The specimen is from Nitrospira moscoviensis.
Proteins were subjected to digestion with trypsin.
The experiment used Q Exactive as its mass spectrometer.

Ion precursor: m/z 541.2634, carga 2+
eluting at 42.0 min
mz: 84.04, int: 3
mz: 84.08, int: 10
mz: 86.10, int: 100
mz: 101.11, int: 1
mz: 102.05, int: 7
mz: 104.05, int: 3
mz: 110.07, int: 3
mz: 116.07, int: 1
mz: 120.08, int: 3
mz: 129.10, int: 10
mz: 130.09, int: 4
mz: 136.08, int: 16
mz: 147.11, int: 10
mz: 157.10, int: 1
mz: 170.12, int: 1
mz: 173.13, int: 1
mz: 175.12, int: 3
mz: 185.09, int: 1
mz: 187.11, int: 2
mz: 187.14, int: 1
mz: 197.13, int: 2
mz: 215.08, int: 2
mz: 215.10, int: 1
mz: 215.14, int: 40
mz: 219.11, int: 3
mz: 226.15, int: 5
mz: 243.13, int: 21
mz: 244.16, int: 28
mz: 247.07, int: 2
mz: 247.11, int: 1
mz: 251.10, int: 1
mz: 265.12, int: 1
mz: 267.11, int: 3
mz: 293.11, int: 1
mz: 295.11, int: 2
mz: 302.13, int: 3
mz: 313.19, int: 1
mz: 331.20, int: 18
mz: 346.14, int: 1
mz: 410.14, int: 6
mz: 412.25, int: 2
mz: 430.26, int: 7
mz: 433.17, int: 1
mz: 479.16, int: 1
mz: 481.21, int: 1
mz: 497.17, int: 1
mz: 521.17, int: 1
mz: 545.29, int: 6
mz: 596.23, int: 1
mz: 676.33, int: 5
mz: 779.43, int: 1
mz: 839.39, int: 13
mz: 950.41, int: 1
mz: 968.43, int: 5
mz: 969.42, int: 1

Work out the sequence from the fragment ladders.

Neutral mass 1080.512 Da (precursor m/z 541.2634, 2+).

y series, reading in from the C-terminus, initial value water plus a proton (19.018):
y1 147.11: +128.09 = K
y2 244.16: +97.05 = P
y3 331.20: +87.04 = S
y4 430.26: +99.06 = V
y5 545.29: +115.03 = D
y6 676.33: +131.04 = M
y7 839.39: +163.06 = Y
y8 968.43: +129.04 = E
MH+ - last y ion: 113.09 = L/I

We match the spectrum to IEYMDVSPK, calculated mass 1080.516 Da. The masses do not tell L from I, so that choice is not read from the ladders.

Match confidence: confident, 99%
Assigned peaks: 147.11 is y1+ | 244.16 is y2+ | 331.20 is y3+ | 430.26 is y4+ | 545.29 is y5+ | 676.33 is y6+ | 839.39 is y7+ | 968.43 is y8+ | 243.13 is b2+ | 129.10 is y1-H2O+ | 130.09 is y1-NH3+ | 226.15 is y2-H2O+ | 313.19 is y3-H2O+ | 412.25 is y4-H2O+ | 215.14 is a2+ | 157.10 is internal SP-CO | 185.09 is internal SP | 187.11 is internal VS | 215.10 is internal DV | 247.07 is internal MD | 265.12 is internal EY-CO | 267.11 is internal YM-CO | 293.11 is internal EY | 295.11 is internal YM | 302.13 is internal DVS | 346.14 is internal MDV | 410.14 is internal YMD | 433.17 is internal MDVS | 84.04 is Imm-E-H2O | 84.08 is Imm-K-NH3 | 86.10 is Imm-L/I | 101.11 is Imm-K | 102.05 is Imm-E | 104.05 is Imm-M | 136.08 is Imm-Y